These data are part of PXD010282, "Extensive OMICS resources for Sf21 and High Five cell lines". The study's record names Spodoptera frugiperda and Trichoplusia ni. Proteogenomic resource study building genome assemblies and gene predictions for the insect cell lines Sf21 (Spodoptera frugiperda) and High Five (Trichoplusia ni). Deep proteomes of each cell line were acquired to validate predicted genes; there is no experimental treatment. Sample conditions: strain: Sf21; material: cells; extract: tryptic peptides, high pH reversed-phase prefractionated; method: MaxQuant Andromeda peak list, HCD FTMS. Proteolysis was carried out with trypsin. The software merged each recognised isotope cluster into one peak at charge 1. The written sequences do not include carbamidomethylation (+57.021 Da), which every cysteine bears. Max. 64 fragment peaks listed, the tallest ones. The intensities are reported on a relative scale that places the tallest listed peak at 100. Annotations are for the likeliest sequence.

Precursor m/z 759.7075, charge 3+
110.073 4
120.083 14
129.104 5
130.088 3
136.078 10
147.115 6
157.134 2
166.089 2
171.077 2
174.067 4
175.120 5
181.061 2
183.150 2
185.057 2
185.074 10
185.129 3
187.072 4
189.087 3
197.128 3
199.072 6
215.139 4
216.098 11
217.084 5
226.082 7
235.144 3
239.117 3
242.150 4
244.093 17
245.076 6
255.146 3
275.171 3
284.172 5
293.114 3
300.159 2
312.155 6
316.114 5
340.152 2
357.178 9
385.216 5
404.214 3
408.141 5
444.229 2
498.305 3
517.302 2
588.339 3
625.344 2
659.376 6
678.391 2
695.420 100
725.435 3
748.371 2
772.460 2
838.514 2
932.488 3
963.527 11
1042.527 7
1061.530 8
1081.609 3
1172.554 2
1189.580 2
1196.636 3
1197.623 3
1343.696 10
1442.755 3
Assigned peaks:
| m/z | ion |
|---|---|
| 147.115 | y1 |
| 284.172 | y2 |
| 385.216 | y3 |
| 498.305 | y4 |
| 725.435 | y6 |
| 838.514 | y7 |
| 1081.609 | y9 |
| 1196.636 | y10 |
| 1343.696 | y11 |
| 1442.755 | y12 |
| 244.093 | b2 |
| 357.178 | b3 |
| 130.088 | y1-NH3 |
| 226.082 | b2-H2O |
| 340.152 | b3-NH3 |
| 216.098 | a2 |
| 316.114 | ADE internal |
| 408.141 | DEY internal |
| 110.073 | immonium H |
| 120.083 | immonium F |
| 136.078 | immonium Y |
Call: NELADEYVFDDQLNLLTHK
Match confidence: 0.99
PTMs: none | Precursor mass error: +2.0 ppm | Explained intensity: 34% | Bonds covered: 12 of 18 | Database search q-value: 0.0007